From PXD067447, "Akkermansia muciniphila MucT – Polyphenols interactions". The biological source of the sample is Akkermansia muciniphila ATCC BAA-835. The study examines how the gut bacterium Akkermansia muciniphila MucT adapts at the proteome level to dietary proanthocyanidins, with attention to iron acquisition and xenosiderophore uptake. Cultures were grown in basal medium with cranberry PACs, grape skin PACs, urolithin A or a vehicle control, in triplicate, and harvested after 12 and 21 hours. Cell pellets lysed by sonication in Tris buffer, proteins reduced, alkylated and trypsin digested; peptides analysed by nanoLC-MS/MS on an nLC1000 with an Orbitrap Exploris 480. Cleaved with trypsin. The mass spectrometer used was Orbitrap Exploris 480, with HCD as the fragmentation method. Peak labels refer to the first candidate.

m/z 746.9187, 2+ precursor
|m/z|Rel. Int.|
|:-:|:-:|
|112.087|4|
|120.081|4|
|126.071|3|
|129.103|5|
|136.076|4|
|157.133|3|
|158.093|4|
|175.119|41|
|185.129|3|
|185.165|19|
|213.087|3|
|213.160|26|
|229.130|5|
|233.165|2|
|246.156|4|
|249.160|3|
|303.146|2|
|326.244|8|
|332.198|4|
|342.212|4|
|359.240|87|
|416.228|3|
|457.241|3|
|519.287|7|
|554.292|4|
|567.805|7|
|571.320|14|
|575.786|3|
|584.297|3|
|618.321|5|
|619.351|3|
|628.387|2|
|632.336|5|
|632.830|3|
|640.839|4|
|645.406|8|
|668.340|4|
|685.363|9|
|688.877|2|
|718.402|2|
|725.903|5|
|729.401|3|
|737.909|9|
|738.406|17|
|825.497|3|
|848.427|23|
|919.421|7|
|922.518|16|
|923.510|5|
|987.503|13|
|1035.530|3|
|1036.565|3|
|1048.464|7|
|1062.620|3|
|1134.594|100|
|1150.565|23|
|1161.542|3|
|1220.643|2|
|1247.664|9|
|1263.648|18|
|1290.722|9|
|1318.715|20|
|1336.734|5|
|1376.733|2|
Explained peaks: 175.119 y(1) | 246.156 y(2) | 359.240 y(3) | 571.320 y(5) | 685.363 y(6) | 848.427 y(7) | 584.297 y(9)^2 | 640.839 y(10)^2 | 213.160 b(2) | 326.244 b(3) | 645.406 b(5) | 922.518 b(7) | 1134.594 b(9) | 567.805 b(9)^2 | 1318.715 b(11) | 158.093 y(1)-NH3 | 229.130 y(2)-NH3 | 342.212 y(3)-NH3 | 457.241 y(4)-NH3 | 554.292 y(5)-NH3 | 668.340 y(6)-NH3 | 987.503 y(8)-NH3 | 1150.565 y(9)-NH3 | 575.786 y(9)-NH3^2 | 1263.648 y(10)-NH3 | 1376.733 y(11)-NH3 | 628.387 b(5)-NH3 | 185.165 a(2) | 1290.722 a(11) | 737.909 precursor-H2O^2 | 738.406 precursor-NH3^2 | 157.133 internal-LA-CO | 185.129 internal-LA | 213.087 internal-PD | 112.087 imm R-NH3 | 136.076 imm Y
Candidate: VLLYRYNPDLAR
Assignment confidence: 0.99
Modified residues: none; Elemental formula: C69H109N19O18; Calculated monoisotopic mass: 1491.8198 Da; Precursor error: +2.0 ppm; Cleavages seen: 8 of 11; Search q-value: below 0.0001; Organism: Akkermansia muciniphila; Observed mass: 1491.823 Da; Stretches of unproven order: V1-L2, Y4-R5, P8-D9